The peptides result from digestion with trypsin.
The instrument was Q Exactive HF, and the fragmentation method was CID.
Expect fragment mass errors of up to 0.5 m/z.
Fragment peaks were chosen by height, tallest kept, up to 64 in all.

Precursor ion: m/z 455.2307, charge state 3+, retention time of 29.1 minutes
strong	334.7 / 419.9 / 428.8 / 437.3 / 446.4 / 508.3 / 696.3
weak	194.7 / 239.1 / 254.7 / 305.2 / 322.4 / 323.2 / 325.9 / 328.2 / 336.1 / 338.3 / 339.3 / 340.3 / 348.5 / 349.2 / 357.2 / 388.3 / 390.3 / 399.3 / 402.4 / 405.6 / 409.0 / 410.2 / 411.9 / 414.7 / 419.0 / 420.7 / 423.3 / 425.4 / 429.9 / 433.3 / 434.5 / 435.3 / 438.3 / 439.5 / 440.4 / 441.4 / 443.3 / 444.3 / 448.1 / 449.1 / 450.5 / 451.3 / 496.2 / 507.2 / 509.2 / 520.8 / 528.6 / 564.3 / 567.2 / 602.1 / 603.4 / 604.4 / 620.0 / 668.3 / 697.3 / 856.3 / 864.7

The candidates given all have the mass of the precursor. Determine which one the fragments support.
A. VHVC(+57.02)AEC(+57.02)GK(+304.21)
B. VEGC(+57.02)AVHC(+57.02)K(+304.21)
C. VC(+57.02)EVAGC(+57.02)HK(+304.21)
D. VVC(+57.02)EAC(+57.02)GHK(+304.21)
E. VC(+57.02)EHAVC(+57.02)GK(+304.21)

Best fit: A
Matched b and y ion counts: 15 for A, 2 for B, 2 for C, 3 for D and 10 for E.

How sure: 99%
Annotated peaks: {"254.7": "y2++", "334.7": "y3++", "336.1": "b3", "348.5": "b6++", "399.3": "y4++", "419.9": "b7-H2O++", "428.8": "b7++", "433.3": "y1-H2O", "451.3": "y1", "496.2": "b4", "508.3": "y2", "509.2": "y2 isotope", "564.3": "y7++", "567.2": "b5", "668.3": "y3", "696.3": "b6", "697.3": "b6 isotope", "856.3": "b7"}